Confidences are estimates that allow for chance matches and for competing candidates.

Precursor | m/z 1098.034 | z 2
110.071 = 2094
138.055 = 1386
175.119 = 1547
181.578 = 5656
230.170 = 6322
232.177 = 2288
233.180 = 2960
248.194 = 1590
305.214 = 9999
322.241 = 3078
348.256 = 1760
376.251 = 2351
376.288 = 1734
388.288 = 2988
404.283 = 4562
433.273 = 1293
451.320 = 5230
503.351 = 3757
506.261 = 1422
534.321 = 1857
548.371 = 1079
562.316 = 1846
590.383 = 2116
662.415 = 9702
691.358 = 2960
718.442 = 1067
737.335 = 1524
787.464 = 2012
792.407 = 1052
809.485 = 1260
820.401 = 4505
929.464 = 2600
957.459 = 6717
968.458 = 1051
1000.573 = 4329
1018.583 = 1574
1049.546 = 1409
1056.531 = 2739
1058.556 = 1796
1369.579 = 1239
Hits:
1. (+304.21)-AGEEEHVYS(+79.97)FPNK(+304.21): more likely than not, 75%
2. (+304.21)-AGEEEHVY(+79.97)SFPNK(+304.21): less likely, 25%
Source protein: Paxillin (Pxn, Q8VI36)
Species: Mus musculus
Observed mass: 2194.053 Da
Peak annotations (best match):
ion	m/z
imm H	110.07
whole tag	305.21
a1	348.26
b1	376.25
b2	433.27
y1	451.32
a3	534.32
b3	562.32
y3	662.42
b4	691.36
a5	792.41
y4	809.49
b5	820.40
a6	929.46
b6	957.46
b7	1056.53

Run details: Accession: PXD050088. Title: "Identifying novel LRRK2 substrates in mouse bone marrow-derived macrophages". Source species: Mus musculus. Sample conditions: material: bone marrow-derived macrophages. Protein cleavage by trypsin. Fragmentation by HCD; spectra measured on Orbitrap Eclipse.